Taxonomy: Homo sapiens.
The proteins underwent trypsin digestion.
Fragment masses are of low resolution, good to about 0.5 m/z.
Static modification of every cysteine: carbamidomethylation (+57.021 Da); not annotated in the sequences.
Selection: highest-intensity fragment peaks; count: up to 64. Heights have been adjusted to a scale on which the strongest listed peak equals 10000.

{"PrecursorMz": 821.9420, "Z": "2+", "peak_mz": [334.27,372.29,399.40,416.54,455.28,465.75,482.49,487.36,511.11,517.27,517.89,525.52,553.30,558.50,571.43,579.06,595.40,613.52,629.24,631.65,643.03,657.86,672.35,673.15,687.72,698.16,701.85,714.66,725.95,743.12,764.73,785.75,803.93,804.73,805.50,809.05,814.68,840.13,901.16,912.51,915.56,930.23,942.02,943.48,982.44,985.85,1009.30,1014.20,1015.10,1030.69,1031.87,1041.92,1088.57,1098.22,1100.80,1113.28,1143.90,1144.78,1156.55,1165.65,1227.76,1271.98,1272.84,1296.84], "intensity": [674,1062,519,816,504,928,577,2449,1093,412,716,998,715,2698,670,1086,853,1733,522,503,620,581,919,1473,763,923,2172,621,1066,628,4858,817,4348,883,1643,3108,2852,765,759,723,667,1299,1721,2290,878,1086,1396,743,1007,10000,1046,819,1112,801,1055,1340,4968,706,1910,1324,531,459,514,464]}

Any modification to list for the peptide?
The answer is yes: methylation on E10.

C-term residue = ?
Arginine, i.e. R.

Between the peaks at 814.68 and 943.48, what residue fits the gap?
Gap 128.80: glutamate (E), residue mass 129.04.

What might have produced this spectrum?
DANAKLSELE(me)AALQR (prob. 85%)

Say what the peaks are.
b4 at 372.29, y3-17 at 399.40, y3 at 416.54, b5-18 at 482.49, y4 at 487.36, y5 at 558.50, b11^2+ at 579.06, b6-18 at 595.40, b6 at 613.52, y12^2+ or a7 at 672.35, y14^2+ at 764.73, y7 at 814.68, y8 at 943.48, y9 at 1030.69, y9 iso1 at 1031.87, y10 at 1143.90, y10 iso1 at 1144.78, b11 at 1156.55, b12 at 1227.76, y11 at 1271.98

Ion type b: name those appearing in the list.
b4, b6, b11 and b12.

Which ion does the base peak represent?
m/z: 1030.69 | Ion: y9 | Description: the last 9 residues (SELEAALQR), charge 1+

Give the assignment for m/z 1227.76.
The peak at m/z 1227.76 belongs to b12, i.e. the first 12 residues (DANAKLSELEAA), charge 1+.